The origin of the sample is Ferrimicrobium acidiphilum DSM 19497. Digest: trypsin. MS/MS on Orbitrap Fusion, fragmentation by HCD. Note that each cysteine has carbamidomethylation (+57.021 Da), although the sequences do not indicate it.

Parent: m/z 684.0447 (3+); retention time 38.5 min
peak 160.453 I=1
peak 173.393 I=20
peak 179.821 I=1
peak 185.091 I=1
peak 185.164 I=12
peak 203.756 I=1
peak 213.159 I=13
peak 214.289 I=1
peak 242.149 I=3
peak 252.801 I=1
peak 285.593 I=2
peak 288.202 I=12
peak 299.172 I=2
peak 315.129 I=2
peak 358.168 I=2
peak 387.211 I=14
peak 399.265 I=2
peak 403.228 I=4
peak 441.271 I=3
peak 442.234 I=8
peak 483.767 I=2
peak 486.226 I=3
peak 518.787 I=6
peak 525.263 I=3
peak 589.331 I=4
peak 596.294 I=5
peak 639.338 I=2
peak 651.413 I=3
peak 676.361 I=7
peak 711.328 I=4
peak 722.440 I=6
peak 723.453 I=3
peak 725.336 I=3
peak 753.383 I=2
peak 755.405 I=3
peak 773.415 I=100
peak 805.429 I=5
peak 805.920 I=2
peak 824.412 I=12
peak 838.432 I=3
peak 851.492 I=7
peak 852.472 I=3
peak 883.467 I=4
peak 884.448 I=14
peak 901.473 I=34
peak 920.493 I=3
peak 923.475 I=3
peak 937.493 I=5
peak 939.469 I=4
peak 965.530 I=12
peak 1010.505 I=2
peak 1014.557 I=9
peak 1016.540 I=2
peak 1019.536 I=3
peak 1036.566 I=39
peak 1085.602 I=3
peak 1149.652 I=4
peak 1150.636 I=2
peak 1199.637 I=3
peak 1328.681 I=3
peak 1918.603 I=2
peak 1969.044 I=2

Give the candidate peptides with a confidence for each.
1. VIIDPLAENAIQPSSVDLR: almost certain

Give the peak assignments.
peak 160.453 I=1 unknown
peak 173.393 I=20 unknown
peak 179.821 I=1 unknown
peak 185.091 I=1 int(PS)
peak 185.164 I=12 a2
peak 203.756 I=1 unknown
peak 213.159 I=13 b2
peak 214.289 I=1 unknown
peak 242.149 I=3 int(IQ)
peak 252.801 I=1 unknown
peak 285.593 I=2 unknown
peak 288.202 I=12 y2
peak 299.172 I=2 int(NAI)
peak 315.129 I=2 int(AEN)
peak 358.168 I=2 unknown
peak 387.211 I=14 y7(2+)
peak 399.265 I=2 unknown
peak 403.228 I=4 y3
peak 441.271 I=3 b4
peak 442.234 I=8 y8-H2O(2+)
peak 483.767 I=2 unknown
peak 486.226 I=3 unknown
peak 518.787 I=6 unknown
peak 525.263 I=3 int(PLAEN)
peak 589.331 I=4 y5
peak 596.294 I=5 unknown
peak 639.338 I=2 unknown
peak 651.413 I=3 b6
peak 676.361 I=7 y6
peak 711.328 I=4 unknown
peak 722.440 I=6 b7
peak 723.453 I=3 unknown
peak 725.336 I=3 unknown
peak 753.383 I=2 unknown
peak 755.405 I=3 y7-H2O
peak 773.415 I=100 y7
peak 805.429 I=5 y15(2+)
peak 805.920 I=2 unknown
peak 824.412 I=12 unknown
peak 838.432 I=3 unknown
peak 851.492 I=7 b8
peak 852.472 I=3 unknown
peak 883.467 I=4 y8-H2O
peak 884.448 I=14 y8-NH3
peak 901.473 I=34 y8
peak 920.493 I=3 unknown
peak 923.475 I=3 unknown
peak 937.493 I=5 unknown
peak 939.469 I=4 unknown
peak 965.530 I=12 b9
peak 1010.505 I=2 unknown
peak 1014.557 I=9 y9
peak 1016.540 I=2 unknown
peak 1019.536 I=3 b10-NH3
peak 1036.566 I=39 b10
peak 1085.602 I=3 y10
peak 1149.652 I=4 b11
peak 1150.636 I=2 unknown
peak 1199.637 I=3 y11
peak 1328.681 I=3 y12
peak 1918.603 I=2 unknown
peak 1969.044 I=2 unknown

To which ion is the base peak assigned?
At m/z 773.415: y7, corresponding to the last 7 residues (PSSVDLR), charge 1+.

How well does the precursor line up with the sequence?
The calculated m/z comes out at 684.0441, for an error of +0.8 ppm.